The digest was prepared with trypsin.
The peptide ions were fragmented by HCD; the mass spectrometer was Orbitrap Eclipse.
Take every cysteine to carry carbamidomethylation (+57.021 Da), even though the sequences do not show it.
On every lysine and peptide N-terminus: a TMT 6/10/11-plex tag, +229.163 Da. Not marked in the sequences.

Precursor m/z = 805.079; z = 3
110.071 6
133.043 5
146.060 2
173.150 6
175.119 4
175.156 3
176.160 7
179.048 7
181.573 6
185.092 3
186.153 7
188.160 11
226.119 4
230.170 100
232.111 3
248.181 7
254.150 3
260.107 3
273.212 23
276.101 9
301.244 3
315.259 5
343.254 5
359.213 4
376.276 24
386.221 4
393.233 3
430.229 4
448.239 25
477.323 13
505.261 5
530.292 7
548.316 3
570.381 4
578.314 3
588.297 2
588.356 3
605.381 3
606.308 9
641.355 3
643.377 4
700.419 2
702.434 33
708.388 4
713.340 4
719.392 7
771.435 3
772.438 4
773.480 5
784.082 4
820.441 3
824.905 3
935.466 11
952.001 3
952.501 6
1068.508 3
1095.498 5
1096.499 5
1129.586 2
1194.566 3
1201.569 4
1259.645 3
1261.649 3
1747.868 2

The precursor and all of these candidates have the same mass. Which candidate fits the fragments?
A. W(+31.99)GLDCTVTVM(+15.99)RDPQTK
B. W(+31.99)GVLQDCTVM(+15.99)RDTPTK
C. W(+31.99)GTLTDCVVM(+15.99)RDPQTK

C
Looking at matched b and y ions, we get 7 for A, 4 for B and 12 for C.

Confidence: 90%
Peaks accounted for: 133.043 imm. C(cam); 230.170 tag ion; 376.276 y1; 448.239 b1; 477.323 y2; 505.261 b2; 578.314 a3; 588.297 b3-H2O; 588.356 y3-NH3; 605.381 y3; 606.308 b3; 702.434 y4; 719.392 b4; 820.441 b5; 935.466 b6; 1095.498 b7; 1096.499 b7+i; 1194.566 b8